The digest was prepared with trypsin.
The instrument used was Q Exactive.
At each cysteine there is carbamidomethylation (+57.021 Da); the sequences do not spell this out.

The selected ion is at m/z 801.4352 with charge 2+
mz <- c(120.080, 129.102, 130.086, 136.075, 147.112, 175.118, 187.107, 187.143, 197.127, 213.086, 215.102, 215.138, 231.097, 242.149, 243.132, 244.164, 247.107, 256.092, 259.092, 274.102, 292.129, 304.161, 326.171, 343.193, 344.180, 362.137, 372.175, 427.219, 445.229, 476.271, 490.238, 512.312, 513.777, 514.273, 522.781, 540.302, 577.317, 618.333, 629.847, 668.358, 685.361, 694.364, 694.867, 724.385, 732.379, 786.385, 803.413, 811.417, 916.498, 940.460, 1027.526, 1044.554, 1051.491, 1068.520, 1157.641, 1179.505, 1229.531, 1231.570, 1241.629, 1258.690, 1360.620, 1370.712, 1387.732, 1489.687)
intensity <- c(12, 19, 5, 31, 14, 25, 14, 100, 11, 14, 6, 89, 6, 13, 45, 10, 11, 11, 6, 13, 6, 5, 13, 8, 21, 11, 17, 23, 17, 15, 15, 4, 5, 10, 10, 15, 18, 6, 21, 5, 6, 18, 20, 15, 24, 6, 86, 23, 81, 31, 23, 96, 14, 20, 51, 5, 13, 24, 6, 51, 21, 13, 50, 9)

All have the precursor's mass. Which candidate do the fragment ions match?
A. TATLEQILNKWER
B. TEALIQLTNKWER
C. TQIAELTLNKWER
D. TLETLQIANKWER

D; TLETLQIANKWER. b and y ions with a match: 5 for A, 6 for B, 6 for C and 17 for D.

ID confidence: 99%
Peak labels: y1 175.118 | y2 304.161 | y3 490.238 | y4 618.333 | y5 732.379 | y6 803.413 | y7 916.498 | y8 1044.554 | y8²⁺ 522.781 | y9 1157.641 | y10 1258.690 | y10²⁺ 629.847 | y11 1387.732 | y11²⁺ 694.364 | b2 215.138 | b3 344.180 | b4 445.229 | y6-NH3 786.385 | y8-NH3 1027.526 | y8-H2O²⁺ 513.777 | y8-NH3²⁺ 514.273 | y11-NH3 1370.712 | y11-H2O²⁺ 685.361 | b2-H2O 197.127 | b3-H2O 326.171 | b4-H2O 427.219 | b5-H2O 540.302 | b6-H2O 668.358 | a2 187.143 | internal-ET-H2O 213.086 | internal-ET 231.097 | internal-LQ 242.149 | internal-LE 243.132 | y11²⁺ 13C 694.867